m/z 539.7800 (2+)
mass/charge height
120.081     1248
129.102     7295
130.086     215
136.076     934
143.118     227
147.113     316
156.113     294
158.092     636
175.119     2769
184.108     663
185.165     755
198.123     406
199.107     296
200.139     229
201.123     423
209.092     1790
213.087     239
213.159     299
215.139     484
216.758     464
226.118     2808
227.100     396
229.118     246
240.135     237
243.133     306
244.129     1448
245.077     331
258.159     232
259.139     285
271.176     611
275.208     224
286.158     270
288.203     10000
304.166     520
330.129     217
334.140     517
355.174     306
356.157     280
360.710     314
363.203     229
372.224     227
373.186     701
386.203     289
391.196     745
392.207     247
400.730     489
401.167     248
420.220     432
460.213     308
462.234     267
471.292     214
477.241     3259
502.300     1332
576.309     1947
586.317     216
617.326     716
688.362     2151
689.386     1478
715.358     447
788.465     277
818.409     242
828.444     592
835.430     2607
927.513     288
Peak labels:
| m/z | ion |
|---|---|
| 175.119 | y1 +R |
| 288.203 | y2 +I |
| 502.300 | y4 +VD |
| 617.326 | y5 +D |
| 688.362 | y6 +A |
| 835.430 | y7 +F |
| 244.129 | b2 +DK |
| 391.196 | b3 +F |
| 462.234 | b4 +A |
| 158.092 | y1-NH3 |
| 271.176 | y2-NH3 |
| 386.203 | y3-NH3 |
| 818.409 | y7-NH3 |
| 226.118 | b2-H2O |
| 227.100 | b2-NH3 |
| 373.186 | b3-H2O |
| 363.203 | a3 |
| 201.123 | DI-CO internal |
| 229.118 | DI internal |
| 330.129 | DVD internal |
| 334.140 | FAD internal |
| 401.167 | ADVD internal |
| 120.081 | imm F |
Putative peptide: DKFADVDIR
ID confidence: 0.99
Calculated monoisotopic mass: 1077.5455 Da; Matched intensity: 52%; Protein: Ribosomal protein S9 (AA0117_g1466, A0A177E1C8); Location: 57-65; Precursor neutral mass: 1077.545 Da; Specificity: one end was not made by the enzyme; Order not fixed by the main ion series: D1-K2, V6-D7

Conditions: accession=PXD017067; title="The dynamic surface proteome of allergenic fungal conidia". Conditions of this sample: organism: Alternaria alternata; material: resting conidia. The digestion used trypsin. The data come from Q Exactive.